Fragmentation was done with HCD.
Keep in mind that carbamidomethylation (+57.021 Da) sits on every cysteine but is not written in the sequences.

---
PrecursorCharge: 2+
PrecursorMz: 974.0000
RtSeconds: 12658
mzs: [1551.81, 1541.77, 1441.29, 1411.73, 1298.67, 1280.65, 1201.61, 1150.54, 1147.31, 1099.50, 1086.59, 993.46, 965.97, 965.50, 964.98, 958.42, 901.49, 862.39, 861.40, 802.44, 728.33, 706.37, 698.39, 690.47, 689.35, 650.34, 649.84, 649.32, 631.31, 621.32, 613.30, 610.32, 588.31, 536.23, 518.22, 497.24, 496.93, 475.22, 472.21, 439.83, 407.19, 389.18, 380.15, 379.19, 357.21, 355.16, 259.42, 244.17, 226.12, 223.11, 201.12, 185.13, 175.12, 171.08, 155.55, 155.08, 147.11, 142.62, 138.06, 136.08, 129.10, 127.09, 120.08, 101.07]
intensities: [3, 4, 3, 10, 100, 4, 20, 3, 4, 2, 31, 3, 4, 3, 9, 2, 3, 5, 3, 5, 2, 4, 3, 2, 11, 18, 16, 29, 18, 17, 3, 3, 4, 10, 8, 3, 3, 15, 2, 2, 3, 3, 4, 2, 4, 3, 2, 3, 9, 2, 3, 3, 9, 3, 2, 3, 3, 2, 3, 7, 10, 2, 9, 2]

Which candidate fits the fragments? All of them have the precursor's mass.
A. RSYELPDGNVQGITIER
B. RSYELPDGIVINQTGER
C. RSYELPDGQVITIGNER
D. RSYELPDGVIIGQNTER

C = RSYELPDGQVITIGNER.

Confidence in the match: 0.99
Interpreted peaks: {"imm Q": 101.07, "imm Y": 136.08, "y1": 175.12, "int. SYE": 380.15, "y4": 475.22, "int. PDGQV": 497.24, "y5": 588.31, "int. PDGQVI": 610.32, "b11-NH3++": 621.32, "b5-H2O": 631.31, "b5": 649.32, "y12++": 649.84, "y12++ iso1": 650.34, "y6": 689.35, "y13++": 706.37, "y7": 802.44, "b7": 861.40, "prec-H2O++": 964.98, "prec-NH3++": 965.50, "y10": 1086.59, "y11": 1201.61, "y12-H2O": 1280.65, "y12": 1298.67, "y13": 1411.73}